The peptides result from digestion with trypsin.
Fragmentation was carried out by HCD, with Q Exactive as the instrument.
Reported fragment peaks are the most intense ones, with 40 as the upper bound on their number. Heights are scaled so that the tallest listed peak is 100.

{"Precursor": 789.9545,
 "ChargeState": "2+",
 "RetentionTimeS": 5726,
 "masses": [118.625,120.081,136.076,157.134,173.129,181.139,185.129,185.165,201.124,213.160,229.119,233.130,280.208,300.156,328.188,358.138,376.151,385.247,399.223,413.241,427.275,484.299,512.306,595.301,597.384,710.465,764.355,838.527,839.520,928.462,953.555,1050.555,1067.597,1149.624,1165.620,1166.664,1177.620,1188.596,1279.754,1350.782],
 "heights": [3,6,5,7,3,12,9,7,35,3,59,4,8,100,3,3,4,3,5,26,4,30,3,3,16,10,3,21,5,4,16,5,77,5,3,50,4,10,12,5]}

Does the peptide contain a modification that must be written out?
Yes, the peptide is modified: a heavy SILAC label on R14.

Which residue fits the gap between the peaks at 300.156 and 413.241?
Observed 113.085, residue mass 113.084, matched to leucine or isoleucine (L/I).

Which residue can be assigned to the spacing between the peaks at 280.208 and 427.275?
The observed gap, 147.067, agrees with the residue mass of phenylalanine (F), 147.068.

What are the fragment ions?
immonium F 120.08
int LA-CO 157.13
y1 181.14
int LA 185.13
int LV-CO 185.17
a2 201.12
int LV 213.16
b2 229.12
y2 280.21
b3 300.16
int NDQ 358.14
a4 385.25
b4 413.24
y3 427.28
y4 484.30
b5 512.31
y5 597.38
y6 710.47
y7 838.53
y8 953.56
y9 1067.60
y10 1166.66
y11 1279.75
y12 1350.78

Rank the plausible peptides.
{"DLALVNDQLLGFVR[+6.0201]": "99%"}

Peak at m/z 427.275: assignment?
m/z 427.275 represents y3, namely the last 3 residues (FVR), charge 1+.